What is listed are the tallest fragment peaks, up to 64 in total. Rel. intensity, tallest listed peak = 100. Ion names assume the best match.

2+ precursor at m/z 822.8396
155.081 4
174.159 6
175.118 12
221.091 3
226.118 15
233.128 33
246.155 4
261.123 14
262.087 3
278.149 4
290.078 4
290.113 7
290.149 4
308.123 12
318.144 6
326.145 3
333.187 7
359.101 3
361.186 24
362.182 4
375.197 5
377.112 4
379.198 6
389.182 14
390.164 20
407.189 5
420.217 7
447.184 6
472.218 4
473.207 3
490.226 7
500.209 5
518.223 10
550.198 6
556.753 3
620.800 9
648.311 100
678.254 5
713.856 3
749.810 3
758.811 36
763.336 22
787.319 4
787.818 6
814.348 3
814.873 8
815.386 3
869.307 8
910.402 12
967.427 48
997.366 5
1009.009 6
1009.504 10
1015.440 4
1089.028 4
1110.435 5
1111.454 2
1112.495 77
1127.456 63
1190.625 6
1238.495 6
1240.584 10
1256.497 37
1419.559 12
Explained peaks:
- 155.08: GP internal
- 175.12: y1
- 226.12: b3
- 233.13: PY-CO internal
- 246.16: y2
- 261.12: PY internal
- 262.09: EC[Carbamidomethyl]-CO internal
- 290.08: EC[Carbamidomethyl] internal
- 318.14: GPY internal
- 333.19: y3
- 361.19: a4
- 389.18: b4
- 390.16: PYE internal
- 420.22: y4
- 447.18: GPYE internal
- 490.23: a5
- 500.21: b5-H2O
- 518.22: b5
- 648.31: y6
- 678.25: b6
- 749.81: y13-H2O++
- 758.81: y13++
- 763.34: y7
- 787.32: y14++
- 787.82: y14++ 13C
- 910.40: y8
- 967.43: y9
- 997.37: b9
- 1110.44: y10-NH3
- 1127.46: y10
- 1238.50: y11-H2O
- 1256.50: y11
- 1419.56: y12
Possible peptides:
- AGPYEC[Carbamidomethyl]GFDPMSSAR (prob. 99%)
PTMs: carbamidomethylation on C6; Chemical formula: C69H101N19O24S2; Precursor mass error: -3.8 ppm; Explained intensity: 70%; From protein: NADH-ubiquinone oxidoreductase chain 3 (NADH3, Q27PP8); Species: Cricetulus griseus; Order taken from the database: P10-M11

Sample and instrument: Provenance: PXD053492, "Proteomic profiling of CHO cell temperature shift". Species: Cricetulus griseus. Sample details: strain: CHO-K1 (monoclonal antibody producing); material: cells; medium: SFM-II; treatment: temperature shift to 31 °C. Protease used: trypsin. Mass spectrometer: Orbitrap Eclipse. Fragmentation method: HCD.